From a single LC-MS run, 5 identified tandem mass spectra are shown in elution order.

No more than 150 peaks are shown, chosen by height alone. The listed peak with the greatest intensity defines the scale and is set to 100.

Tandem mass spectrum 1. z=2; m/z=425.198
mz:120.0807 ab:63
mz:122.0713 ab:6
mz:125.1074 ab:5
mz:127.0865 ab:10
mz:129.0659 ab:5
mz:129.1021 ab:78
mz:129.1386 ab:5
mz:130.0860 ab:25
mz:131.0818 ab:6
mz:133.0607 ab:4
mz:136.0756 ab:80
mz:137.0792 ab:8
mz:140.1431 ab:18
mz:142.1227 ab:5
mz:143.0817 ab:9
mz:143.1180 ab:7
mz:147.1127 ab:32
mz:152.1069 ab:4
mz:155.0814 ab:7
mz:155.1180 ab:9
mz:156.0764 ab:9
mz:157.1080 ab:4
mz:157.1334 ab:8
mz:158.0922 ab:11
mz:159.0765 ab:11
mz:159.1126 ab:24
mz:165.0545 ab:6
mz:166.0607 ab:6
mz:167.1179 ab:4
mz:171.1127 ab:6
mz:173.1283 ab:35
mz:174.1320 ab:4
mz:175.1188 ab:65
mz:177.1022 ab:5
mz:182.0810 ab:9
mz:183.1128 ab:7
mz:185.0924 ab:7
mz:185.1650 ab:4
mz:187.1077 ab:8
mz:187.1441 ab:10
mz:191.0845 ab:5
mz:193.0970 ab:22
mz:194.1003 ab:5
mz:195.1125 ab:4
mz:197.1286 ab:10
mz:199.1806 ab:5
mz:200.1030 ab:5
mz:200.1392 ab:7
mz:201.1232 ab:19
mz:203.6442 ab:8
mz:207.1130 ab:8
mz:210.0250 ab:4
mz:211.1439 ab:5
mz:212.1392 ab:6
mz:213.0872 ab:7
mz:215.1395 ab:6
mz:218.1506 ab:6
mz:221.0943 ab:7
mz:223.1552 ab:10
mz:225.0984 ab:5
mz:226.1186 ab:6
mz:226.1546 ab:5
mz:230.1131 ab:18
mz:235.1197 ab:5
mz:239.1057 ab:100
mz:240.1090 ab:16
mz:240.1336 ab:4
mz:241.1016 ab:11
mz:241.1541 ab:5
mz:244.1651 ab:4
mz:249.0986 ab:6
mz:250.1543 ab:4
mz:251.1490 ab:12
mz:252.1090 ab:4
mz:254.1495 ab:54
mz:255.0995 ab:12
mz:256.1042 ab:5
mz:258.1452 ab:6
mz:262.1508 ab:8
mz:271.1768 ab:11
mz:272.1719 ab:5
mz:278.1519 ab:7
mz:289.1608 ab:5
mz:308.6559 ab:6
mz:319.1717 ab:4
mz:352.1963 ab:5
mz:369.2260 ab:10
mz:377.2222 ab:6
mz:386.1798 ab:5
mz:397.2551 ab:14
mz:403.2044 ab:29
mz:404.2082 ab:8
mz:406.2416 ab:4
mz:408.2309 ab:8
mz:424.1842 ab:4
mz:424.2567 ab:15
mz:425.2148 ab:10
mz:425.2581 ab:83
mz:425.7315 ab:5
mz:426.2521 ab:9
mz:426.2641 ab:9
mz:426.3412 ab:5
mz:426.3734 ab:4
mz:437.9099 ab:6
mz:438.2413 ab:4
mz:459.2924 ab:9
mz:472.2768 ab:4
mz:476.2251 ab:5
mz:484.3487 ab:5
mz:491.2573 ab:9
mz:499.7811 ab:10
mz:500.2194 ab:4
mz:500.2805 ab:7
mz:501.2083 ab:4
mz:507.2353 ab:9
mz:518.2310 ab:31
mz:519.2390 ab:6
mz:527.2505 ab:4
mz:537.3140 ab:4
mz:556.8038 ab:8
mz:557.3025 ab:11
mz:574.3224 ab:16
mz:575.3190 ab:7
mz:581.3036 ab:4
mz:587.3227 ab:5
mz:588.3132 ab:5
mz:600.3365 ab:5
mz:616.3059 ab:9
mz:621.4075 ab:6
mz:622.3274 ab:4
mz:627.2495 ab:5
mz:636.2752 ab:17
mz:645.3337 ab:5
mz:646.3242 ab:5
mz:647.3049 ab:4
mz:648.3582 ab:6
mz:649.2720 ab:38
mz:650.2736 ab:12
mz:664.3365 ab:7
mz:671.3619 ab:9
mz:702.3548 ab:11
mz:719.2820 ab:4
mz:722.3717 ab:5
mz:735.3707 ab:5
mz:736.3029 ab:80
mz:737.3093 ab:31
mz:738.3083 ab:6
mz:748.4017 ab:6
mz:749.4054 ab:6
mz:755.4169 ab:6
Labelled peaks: 175.1188 -> y1 +R, 289.1608 -> y2 +N, 403.2044 -> y3 +N, 518.2310 -> y4 +D, 649.2720 -> y5 +M, 736.3029 -> y6 +S, 201.1232 -> b2 +LS, 157.1080 -> y1-H2O, 158.0922 -> y1-NH3, 386.1798 -> y3-NH3, 500.2194 -> y4-H2O, 501.2083 -> y4-NH3, 719.2820 -> y6-NH3, 183.1128 -> b2-H2O, 173.1283 -> a2, 174.1320 -> a2 isotope, 404.2082 -> y3 isotope, 519.2390 -> y4 isotope, 650.2736 -> y5 isotope, 737.3093 -> y6 isotope, 738.3083 -> y6 2nd isotope
Top candidate: LSMDNNR
Match confidence: secure
Runners-up: nothing close

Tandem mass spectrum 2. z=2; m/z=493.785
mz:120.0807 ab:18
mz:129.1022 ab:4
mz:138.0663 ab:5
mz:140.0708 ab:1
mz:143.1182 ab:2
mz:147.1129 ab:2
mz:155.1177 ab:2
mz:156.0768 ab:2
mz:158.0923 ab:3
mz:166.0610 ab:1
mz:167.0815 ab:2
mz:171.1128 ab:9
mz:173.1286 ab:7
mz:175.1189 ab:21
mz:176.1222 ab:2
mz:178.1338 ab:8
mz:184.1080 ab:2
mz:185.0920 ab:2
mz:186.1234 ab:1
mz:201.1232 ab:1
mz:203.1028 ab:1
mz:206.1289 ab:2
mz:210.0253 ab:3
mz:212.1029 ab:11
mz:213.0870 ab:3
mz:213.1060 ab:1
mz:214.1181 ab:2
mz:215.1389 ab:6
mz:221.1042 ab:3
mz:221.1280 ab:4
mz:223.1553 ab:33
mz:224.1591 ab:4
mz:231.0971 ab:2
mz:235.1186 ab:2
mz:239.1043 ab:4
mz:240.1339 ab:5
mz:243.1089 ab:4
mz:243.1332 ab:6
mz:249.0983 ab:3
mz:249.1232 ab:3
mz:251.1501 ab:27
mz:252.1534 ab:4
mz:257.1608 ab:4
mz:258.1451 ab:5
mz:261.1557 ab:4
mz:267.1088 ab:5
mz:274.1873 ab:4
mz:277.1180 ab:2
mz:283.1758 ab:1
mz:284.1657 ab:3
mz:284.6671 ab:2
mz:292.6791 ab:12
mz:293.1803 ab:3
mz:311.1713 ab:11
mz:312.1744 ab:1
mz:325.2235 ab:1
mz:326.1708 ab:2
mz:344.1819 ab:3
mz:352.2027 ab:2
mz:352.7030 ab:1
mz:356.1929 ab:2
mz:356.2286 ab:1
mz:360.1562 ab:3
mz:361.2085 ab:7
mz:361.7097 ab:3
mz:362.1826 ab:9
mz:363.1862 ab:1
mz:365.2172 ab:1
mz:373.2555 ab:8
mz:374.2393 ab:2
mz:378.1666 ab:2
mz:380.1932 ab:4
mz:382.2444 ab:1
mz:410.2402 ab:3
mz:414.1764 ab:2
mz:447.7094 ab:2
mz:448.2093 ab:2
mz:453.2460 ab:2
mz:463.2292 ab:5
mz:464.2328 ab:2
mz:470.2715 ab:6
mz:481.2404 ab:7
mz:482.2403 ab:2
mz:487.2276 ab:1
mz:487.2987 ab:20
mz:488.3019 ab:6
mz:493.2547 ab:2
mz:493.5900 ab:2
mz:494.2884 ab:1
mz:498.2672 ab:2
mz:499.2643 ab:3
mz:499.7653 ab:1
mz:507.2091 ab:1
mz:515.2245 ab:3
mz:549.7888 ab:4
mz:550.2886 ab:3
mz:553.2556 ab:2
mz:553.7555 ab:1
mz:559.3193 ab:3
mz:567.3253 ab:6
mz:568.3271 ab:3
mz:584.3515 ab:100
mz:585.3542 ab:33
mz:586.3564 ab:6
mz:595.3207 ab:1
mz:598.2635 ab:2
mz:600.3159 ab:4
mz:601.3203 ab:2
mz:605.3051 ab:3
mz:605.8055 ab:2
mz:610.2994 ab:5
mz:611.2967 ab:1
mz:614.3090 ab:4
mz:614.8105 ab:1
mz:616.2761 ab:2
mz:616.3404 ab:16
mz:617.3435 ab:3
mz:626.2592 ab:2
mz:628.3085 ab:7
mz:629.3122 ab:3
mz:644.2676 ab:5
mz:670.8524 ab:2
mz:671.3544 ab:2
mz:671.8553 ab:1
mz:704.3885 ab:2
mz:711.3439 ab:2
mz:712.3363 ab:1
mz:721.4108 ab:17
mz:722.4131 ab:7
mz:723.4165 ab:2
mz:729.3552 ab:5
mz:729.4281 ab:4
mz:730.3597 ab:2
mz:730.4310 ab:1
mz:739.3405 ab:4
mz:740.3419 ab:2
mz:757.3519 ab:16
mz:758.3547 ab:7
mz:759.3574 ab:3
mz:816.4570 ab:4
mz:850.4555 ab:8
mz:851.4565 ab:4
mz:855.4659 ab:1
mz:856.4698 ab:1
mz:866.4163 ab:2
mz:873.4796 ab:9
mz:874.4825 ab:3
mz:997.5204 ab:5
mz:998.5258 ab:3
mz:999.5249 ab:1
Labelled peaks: 147.1129 -> y1 +K, 261.1557 -> y2 +N, 374.2393 -> y3 +I, 559.3193 -> y5 +GQ, 616.3404 -> y6 +G, 729.4281 -> y7 +L, 365.2172 -> y7++, 816.4570 -> y8 +S, 873.4796 -> y9 +G, 171.1128 -> b2 +LG, 258.1451 -> b3 +S, 129.1022 -> y1-H2O, 356.2286 -> y3-H2O, 855.4659 -> y9-H2O, 240.1339 -> b3-H2O, 410.2402 -> b5-H2O, 595.3207 -> b7-H2O, 143.1182 -> a2, 617.3435 -> y6 isotope, 730.4310 -> y7 isotope, 856.4698 -> y9-H2O isotope, 874.4825 -> y9 isotope
Top candidate: LGSLGGQINK
Match confidence: probable
Runners-up: nothing close

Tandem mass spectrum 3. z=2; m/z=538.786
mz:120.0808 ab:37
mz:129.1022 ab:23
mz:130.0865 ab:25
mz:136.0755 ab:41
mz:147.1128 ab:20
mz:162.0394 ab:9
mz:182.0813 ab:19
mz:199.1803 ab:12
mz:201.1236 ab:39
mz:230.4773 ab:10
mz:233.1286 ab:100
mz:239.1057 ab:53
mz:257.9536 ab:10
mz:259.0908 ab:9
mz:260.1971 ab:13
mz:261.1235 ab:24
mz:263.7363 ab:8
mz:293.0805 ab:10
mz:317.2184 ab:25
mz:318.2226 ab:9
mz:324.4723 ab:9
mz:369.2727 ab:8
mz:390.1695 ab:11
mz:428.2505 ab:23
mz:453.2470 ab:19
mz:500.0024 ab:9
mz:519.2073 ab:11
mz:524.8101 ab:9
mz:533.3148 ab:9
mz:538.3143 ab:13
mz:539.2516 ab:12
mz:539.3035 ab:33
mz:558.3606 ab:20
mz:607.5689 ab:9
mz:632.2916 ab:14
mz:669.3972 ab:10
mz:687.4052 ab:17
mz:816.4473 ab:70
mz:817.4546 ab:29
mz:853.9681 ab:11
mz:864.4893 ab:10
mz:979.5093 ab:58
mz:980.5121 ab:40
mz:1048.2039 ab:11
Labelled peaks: 147.1128 -> y1 +K, 260.1971 -> y2 +L, 317.2184 -> y3 +G, 558.3606 -> y5 +LQ, 687.4052 -> y6 +E, 816.4473 -> y7 +E, 979.5093 -> y8 +Y, 261.1235 -> b2 +PY, 390.1695 -> b3 +E, 519.2073 -> b4 +E, 632.2916 -> b5 +L, 129.1022 -> y1-H2O, 130.0865 -> y1-NH3, 428.2505 -> y4-NH3, 669.3972 -> y6-H2O, 233.1286 -> a2, 259.0908 -> EE internal, 136.0755 -> imm(Y), 318.2226 -> y3 isotope, 817.4546 -> y7 isotope, 980.5121 -> y8 isotope
Top candidate: PYEELQGLK
Match confidence: secure
Runners-up: nothing close

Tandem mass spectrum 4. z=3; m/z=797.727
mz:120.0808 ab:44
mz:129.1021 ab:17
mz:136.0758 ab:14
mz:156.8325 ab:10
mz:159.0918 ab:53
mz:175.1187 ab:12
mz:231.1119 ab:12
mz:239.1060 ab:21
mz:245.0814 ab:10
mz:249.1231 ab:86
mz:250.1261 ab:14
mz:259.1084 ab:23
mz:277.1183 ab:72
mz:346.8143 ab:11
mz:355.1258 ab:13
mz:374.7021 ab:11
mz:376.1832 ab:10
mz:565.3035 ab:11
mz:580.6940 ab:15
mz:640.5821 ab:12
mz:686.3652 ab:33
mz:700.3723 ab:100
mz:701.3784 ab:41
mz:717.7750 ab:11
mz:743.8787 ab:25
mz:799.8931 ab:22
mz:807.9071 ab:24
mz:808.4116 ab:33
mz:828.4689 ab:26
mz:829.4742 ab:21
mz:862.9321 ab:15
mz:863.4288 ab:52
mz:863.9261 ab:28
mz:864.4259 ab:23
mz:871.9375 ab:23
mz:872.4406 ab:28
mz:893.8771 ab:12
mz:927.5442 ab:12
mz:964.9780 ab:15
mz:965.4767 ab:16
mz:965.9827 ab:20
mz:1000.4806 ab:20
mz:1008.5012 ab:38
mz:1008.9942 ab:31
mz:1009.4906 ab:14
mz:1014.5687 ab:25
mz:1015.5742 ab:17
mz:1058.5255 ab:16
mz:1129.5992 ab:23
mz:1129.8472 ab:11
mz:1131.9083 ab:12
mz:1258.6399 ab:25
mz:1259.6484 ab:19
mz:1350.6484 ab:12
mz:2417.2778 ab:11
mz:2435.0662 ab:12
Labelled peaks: 175.1187 -> y1 +R, 700.3723 -> y6, 828.4689 -> y7 +K, 927.5442 -> y8 +V, 1014.5687 -> y9 +S, 1129.5992 -> y10 +D, 565.3035 -> y10++, 1258.6399 -> y11 +E, 686.3652 -> y12++ +L, 743.8787 -> y13++ +D, 807.9071 -> y14++ +Q, 871.9375 -> y15++ +Q, 964.9780 -> y16++ +W, 1008.5012 -> y17++ +S, 277.1183 -> b2 +EF, 376.1832 -> b3 +V, 862.9321 -> y15-H2O++, 863.4288 -> y15-NH3++, 259.1084 -> b2-H2O, 1000.4806 -> b17-H2O++, 249.1231 -> a2, 120.0808 -> imm(F), 159.0918 -> imm(W), 250.1261 -> a2 isotope, 701.3784 -> y6 isotope, 808.4116 -> y14++ isotope, 829.4742 -> y7 isotope, 863.9261 -> y15-NH3++ isotope, 864.4259 -> y15-NH3++ 2nd isotope, 872.4406 -> y15++ isotope, 965.4767 -> y16++ isotope, 965.9827 -> y16++ 2nd isotope, 1008.9942 -> y17++ isotope, 1009.4906 -> y17++ 2nd isotope, 1015.5742 -> y9 isotope, 1259.6484 -> y11 isotope
Top candidate: EFVSWQQDLEDSVKPTQQAR
Match confidence: secure
Runners-up: nothing close

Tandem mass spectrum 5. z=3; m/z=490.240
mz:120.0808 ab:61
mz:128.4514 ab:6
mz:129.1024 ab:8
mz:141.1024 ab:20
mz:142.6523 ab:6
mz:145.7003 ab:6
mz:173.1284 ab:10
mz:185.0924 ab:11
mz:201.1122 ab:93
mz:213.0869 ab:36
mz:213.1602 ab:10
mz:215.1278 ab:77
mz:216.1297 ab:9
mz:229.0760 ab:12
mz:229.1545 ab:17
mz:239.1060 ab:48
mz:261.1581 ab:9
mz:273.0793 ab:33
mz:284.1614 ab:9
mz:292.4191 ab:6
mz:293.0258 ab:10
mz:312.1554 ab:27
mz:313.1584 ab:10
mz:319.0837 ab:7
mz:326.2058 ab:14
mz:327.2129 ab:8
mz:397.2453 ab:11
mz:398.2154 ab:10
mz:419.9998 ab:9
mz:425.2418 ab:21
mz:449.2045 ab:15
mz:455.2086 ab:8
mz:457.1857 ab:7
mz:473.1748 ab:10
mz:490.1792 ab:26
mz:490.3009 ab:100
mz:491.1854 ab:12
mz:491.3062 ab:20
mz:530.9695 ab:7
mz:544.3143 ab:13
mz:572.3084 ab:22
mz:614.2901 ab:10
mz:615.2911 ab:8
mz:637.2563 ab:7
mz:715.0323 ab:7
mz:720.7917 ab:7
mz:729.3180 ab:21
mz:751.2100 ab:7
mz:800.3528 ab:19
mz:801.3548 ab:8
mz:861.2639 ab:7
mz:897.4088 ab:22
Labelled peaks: 261.1581 -> y2 +NK, 398.2154 -> y3 +H, 614.2901 -> y5 +SE, 729.3180 -> y6 +D, 800.3528 -> y7 +A, 897.4088 -> y8 +P, 449.2045 -> y8++, 213.0869 -> b2 +PD, 312.1554 -> b3 +V, 425.2418 -> b4 +L, 572.3084 -> b5 +F, 129.1024 -> y1-H2O, 185.0924 -> a2, 284.1614 -> a3, 397.2453 -> a4, 544.3143 -> a5, 637.2563 -> PADSEH internal, 120.0808 -> imm(F), 313.1584 -> b3 isotope, 615.2911 -> y5 isotope, 801.3548 -> y7 isotope
Top candidate: PDVLFPADSEHNK
Match confidence: secure
Runners-up: nothing close

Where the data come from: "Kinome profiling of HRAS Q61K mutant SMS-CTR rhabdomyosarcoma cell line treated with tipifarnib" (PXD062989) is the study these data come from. The sample originates from Homo sapiens. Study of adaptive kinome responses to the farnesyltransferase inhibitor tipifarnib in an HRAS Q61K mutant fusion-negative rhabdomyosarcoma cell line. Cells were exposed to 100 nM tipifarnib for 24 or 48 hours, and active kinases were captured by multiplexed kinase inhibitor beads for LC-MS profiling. Experimental condition: strain: SMS-CTR; material: rhabdomyosarcoma cell line; genotype: HRAS Q61K mutant; extract: multiplexed kinase inhibitor bead enrichment. enzyme=trypsin. Fragment spectra were generated by HCD and measured on Q Exactive HF.